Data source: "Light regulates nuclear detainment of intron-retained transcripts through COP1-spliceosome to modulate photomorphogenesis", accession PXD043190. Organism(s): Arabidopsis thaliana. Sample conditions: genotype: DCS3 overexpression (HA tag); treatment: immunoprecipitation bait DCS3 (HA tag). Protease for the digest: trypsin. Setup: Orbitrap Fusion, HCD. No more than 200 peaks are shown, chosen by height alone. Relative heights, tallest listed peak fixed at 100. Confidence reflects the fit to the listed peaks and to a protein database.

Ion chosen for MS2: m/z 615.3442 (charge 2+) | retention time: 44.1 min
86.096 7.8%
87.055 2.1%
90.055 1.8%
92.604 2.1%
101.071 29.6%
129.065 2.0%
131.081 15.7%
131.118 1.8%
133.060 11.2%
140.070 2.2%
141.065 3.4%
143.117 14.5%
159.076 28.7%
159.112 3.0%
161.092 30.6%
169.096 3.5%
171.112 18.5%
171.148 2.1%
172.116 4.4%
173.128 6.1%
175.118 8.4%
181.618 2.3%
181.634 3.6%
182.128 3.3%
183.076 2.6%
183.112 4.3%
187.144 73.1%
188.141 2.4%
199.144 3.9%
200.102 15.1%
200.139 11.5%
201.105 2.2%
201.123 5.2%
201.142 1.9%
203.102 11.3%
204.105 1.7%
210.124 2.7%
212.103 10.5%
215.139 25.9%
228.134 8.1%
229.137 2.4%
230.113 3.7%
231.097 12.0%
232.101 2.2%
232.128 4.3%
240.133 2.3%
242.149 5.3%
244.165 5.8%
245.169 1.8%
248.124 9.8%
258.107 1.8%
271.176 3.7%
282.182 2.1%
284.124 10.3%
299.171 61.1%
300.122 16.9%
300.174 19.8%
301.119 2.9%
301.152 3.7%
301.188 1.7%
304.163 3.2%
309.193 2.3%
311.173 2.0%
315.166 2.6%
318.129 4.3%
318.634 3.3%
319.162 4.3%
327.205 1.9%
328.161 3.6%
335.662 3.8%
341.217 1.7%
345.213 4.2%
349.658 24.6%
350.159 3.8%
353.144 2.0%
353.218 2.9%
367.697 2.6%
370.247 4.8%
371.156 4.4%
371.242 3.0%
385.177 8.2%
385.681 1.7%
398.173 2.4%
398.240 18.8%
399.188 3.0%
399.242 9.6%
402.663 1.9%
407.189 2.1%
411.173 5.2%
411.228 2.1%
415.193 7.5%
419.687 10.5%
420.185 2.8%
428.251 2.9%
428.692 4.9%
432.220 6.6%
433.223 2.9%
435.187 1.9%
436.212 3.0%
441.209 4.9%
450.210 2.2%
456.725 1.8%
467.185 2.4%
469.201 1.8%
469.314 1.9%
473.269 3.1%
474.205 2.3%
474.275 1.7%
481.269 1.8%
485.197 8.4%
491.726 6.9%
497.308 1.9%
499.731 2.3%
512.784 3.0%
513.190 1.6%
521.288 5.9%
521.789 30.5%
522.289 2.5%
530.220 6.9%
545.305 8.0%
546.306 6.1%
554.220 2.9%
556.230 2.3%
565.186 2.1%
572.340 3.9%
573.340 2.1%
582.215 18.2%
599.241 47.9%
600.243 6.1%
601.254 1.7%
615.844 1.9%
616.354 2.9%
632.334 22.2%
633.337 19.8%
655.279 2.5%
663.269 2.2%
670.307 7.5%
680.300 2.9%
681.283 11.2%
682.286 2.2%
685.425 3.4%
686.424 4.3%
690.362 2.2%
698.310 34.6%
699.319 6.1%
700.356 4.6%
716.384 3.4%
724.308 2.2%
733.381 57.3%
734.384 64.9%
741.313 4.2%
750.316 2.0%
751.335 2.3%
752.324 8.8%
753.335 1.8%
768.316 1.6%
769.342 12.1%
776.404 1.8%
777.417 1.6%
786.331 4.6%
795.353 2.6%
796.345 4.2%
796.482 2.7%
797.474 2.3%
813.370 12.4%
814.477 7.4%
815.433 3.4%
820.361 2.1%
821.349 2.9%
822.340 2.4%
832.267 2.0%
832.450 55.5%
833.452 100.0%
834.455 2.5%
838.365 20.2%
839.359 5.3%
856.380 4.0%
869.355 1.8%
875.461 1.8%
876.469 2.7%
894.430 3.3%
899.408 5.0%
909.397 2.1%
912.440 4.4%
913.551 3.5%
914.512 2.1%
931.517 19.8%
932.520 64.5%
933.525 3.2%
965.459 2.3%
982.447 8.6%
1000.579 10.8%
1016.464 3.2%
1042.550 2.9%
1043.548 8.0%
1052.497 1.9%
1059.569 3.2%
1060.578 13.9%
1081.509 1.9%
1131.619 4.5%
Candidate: VAQVVTSLQER
Conf.: confident
Mods: none | Calculated monoisotopic mass: 1228.6776 Da | Mass error: -3.0 ppm | Matched intensity: 25% | Bond coverage: 9 of 10 | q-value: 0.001 | Protein match: ATP synthase subunit alpha, chloroplastic (atpA, P56757) | Location: 206-216 | Organism: Arabidopsis thaliana | Observed mass: 1228.674 Da | Order taken from the database: V1-A2
Fragment matches: 86.10 is imm(L/I) | 101.07 is imm(Q) | 143.12 is a2 | 171.11 is b2 | 172.12 is b2 M+1 | 175.12 is y1 | 271.18 is a3 | 299.17 is b3 | 300.17 is b3 M+1 | 304.16 is y2 | 327.21 is int(QVV) | 370.25 is a4 | 398.24 is b4 | 399.24 is b4 M+1 | 415.19 is y3-NH3 | 428.25 is int(QVVT) | 432.22 is y3 | 433.22 is y3 M+1 | 469.31 is a5 | 497.31 is b5 | 521.29 is y9-H2O++ | 545.31 is y4 | 632.33 is y5 | 733.38 is y6 | 832.45 is y7 | 931.52 is y8 | 1042.55 is y9-NH3 | 1059.57 is y9